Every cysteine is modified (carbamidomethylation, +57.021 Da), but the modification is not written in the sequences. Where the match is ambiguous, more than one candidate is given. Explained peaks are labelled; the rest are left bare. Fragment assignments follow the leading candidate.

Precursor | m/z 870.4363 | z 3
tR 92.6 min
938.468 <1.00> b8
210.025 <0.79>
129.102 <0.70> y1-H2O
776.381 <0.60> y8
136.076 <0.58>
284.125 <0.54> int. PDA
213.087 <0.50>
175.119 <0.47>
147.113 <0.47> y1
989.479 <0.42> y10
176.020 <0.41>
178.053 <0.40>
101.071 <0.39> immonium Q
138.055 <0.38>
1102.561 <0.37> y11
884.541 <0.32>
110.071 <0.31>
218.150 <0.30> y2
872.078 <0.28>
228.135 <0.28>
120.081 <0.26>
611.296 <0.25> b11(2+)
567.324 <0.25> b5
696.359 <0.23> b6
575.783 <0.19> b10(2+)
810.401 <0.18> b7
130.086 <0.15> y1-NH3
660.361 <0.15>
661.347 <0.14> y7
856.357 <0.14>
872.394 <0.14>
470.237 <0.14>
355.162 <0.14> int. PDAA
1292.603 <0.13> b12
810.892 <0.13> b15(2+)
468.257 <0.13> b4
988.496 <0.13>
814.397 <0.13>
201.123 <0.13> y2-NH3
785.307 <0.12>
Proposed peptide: RPDVVENQPDAASQLNVDASGN(deam)LAK [0.95]
Molecular formula: C108H177N33O42
Calculated monoisotopic mass: 2608.2729 Da
Precursor mass error: +5.4 ppm
Matched intensity: 54%
Backbone bonds with an ion: 14 of 24
Protein match: Methionine adenosyltransferase 2 subunit beta (MAT2B, Q9NZL9)
Location: 98-122
Organism: Homo sapiens
Observed mass: 2608.287 Da

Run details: Biological source: Homo sapiens. Conditions of this sample: strain: primary erythroid progenitor (CFU-E) cells; material: whole cell lysate; clinical group: healthy donor; treatment: unstimulated, growth factor deprived; method: label-free LC-MS/MS, Q Exactive. Protein digestion was performed with trypsin. The technique used to fragment the peptides was HCD.